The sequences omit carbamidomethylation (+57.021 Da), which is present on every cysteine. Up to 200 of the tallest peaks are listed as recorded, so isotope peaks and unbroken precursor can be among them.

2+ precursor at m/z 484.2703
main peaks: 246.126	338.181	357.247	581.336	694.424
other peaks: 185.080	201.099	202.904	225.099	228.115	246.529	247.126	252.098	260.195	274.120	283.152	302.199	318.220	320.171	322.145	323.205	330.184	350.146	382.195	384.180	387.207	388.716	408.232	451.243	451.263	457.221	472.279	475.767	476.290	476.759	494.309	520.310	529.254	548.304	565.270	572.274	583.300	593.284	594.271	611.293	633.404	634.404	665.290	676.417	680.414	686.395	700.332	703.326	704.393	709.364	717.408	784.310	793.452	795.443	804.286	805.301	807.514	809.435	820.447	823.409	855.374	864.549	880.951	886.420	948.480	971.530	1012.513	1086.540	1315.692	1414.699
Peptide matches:
1. CILSHPIK | 99%
Modifications: only the fixed ones | Formula: C43H74N12O11S | Mass error: -6.2 ppm | Intensity explained: 60% | Backbone bonds with an ion: 6 of 7 | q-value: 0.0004 | Specificity: one end was not made by the enzyme | Stretches of unproven order: I7-K8
Ions assigned: 694.424 y6, 357.247 y3, 581.336 y5, 338.181 int LSH, 246.126 a2, 807.514 y7, 494.309 y4, 583.300 a5, 260.195 y2, 676.417 y6-H2O, 611.293 b5, 451.263 int ILSH, 225.099 int SH, 320.171 int LSH-H2O, 274.120 b2, 593.284 b5-H2O, 387.207 b3

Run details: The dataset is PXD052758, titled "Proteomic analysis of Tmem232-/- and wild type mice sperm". Taxon: Mus musculus. Conditions of this sample: material: sperm from caudal epididymis; time: 8 weeks old; multiplexed genotypes: Tmem232 knockout and wild type. The protease used was trypsin. Instrument of acquisition: timsTOF Pro. Fragments with a clear isotope pattern were recalculated as singly charged ions.